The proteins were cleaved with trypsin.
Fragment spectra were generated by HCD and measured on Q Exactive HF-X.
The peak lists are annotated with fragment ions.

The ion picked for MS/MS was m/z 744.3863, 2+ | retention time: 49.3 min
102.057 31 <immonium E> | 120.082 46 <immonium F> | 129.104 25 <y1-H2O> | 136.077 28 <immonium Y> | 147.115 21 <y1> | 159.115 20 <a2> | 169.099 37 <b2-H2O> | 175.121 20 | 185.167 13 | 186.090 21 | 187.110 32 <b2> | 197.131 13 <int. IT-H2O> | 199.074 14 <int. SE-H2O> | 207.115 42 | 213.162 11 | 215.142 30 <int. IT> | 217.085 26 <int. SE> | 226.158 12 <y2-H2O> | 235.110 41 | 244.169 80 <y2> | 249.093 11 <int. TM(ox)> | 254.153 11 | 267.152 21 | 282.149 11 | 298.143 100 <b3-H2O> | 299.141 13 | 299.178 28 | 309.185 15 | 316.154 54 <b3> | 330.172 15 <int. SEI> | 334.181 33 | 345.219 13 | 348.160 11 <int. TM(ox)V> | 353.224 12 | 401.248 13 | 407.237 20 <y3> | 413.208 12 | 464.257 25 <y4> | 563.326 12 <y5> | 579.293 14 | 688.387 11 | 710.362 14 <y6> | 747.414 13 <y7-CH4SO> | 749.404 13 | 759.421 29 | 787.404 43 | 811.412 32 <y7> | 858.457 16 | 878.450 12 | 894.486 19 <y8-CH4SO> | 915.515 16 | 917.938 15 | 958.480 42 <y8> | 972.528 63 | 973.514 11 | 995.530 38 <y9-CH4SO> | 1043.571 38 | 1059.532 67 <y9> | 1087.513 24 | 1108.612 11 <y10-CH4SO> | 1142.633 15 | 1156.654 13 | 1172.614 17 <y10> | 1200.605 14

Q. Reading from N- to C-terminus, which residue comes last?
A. Lysine, K.

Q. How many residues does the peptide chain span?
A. 13 residues long.

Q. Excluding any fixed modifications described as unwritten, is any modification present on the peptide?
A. Yes. To be listed: oxidation on M8.

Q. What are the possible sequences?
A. VSEITFTM(ox)VGYPK (0.99)

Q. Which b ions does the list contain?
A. b2 and b3.

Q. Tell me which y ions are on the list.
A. y1, y2, y3, y4, y5, y6, y7, y8, y9 and y10.

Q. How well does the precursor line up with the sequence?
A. m/z (calc) = 744.3762; error = +13.6 ppm.

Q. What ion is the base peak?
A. m/z 298.143 is labelled b3-H2O, which refers to the first 3 residues (VSE), charge 1+ after loss of water.